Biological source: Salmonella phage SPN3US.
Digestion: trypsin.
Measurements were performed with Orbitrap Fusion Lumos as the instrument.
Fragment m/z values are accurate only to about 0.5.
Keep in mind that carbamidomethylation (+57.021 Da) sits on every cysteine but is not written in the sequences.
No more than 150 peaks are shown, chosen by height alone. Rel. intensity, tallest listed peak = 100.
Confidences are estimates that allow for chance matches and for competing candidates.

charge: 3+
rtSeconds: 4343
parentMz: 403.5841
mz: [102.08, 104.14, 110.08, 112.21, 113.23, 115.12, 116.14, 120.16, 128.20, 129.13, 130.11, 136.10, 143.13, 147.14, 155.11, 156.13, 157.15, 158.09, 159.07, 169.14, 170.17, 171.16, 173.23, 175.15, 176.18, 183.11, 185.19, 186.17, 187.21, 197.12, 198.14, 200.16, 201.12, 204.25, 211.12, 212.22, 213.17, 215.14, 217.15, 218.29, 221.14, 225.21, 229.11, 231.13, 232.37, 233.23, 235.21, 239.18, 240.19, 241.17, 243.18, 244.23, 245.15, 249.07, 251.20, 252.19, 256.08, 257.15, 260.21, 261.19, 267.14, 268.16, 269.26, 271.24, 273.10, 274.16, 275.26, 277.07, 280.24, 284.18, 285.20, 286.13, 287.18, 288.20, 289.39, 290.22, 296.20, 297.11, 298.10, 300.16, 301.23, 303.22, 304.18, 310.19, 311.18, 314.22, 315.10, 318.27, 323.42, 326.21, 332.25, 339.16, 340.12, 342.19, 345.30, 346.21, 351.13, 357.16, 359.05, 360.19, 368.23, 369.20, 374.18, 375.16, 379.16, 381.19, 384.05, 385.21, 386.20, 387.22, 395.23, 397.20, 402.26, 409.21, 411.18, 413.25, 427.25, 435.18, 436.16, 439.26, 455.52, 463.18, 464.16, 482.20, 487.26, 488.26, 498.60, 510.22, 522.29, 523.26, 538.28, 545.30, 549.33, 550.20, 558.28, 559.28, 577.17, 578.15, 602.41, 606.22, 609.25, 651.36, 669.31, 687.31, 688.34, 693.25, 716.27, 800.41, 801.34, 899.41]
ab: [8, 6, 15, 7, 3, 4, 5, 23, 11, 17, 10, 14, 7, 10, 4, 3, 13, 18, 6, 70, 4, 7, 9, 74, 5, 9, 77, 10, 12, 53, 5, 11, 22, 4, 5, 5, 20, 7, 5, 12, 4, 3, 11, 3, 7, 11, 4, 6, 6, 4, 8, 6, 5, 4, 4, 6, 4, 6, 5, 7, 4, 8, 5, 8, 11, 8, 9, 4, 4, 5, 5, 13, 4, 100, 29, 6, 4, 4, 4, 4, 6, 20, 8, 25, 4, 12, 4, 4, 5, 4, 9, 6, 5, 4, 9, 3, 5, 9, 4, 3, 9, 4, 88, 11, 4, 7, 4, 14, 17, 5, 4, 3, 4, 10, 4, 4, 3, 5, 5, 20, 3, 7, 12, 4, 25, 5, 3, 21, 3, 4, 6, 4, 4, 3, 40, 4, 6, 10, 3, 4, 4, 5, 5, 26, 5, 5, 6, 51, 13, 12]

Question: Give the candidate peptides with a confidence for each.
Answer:
1. VIPVLEAIAQR 99%

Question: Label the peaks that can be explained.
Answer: 158.09 = y1-NH3 | 175.15 = y1 | 185.19 = a2 | 213.17 = b2 | 286.13 = y2-NH3 | 303.22 = y2 | 310.19 = b3 | 357.16 = y3-NH3 | 374.18 = y3 | 375.16 = y3 M+1 | 409.21 = b4 | 487.26 = y4 | 488.26 = y4 M+1 | 522.29 = b5 | 558.28 = y5 | 559.28 = y5 M+1 | 651.36 = b6 | 687.31 = y6 | 688.34 = y6 M+1 | 800.41 = y7 | 801.34 = y7 M+1 | 899.41 = y8

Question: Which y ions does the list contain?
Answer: y1, y2, y3, y4, y5, y6, y7 and y8.

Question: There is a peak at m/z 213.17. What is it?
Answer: That's b2 at m/z 213.17, in other words the first 2 residues (VI), charge 1+.

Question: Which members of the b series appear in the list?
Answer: b2, b3, b4, b5 and b6.

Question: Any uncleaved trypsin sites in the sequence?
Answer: Zero.